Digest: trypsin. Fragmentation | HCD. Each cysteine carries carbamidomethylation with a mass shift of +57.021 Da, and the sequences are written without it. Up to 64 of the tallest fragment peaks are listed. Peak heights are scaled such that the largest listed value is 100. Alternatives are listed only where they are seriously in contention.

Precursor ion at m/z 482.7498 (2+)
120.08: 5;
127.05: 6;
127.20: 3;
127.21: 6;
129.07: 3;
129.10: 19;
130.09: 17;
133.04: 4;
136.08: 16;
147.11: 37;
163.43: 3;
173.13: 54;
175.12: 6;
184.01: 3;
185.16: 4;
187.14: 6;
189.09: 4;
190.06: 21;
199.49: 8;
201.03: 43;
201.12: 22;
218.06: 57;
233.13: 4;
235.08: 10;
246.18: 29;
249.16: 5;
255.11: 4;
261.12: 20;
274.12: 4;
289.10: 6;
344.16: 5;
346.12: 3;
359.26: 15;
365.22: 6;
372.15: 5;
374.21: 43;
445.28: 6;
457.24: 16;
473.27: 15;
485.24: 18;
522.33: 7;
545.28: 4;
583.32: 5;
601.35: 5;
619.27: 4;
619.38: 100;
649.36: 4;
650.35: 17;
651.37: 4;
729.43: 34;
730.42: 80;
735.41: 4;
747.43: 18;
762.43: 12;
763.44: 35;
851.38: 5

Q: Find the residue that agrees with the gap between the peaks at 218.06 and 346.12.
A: The spacing comes out at 128.06. That corresponds to glutamine (Q), residue mass 128.06.

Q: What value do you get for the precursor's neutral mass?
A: First m/z − 1.00728, then × 2: 963.485 Da.

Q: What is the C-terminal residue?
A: K, lysine.

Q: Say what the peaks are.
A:
147.11 y1
246.18 y2
359.26 y3
522.33 y4
619.38 y5
747.43 y6
218.06 b2
346.12 b3
129.10 y1-H2O
130.09 y1-NH3
730.42 y6-NH3
190.06 a2
233.13 int(PY-CO)
261.12 int(PY)
289.10 int(CQ)
374.21 int(PYL)
473.27 int(PYLV)
133.04 imm(C(cam))
136.08 imm(Y)

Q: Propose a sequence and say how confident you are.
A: GCQPYLVK, high, 99%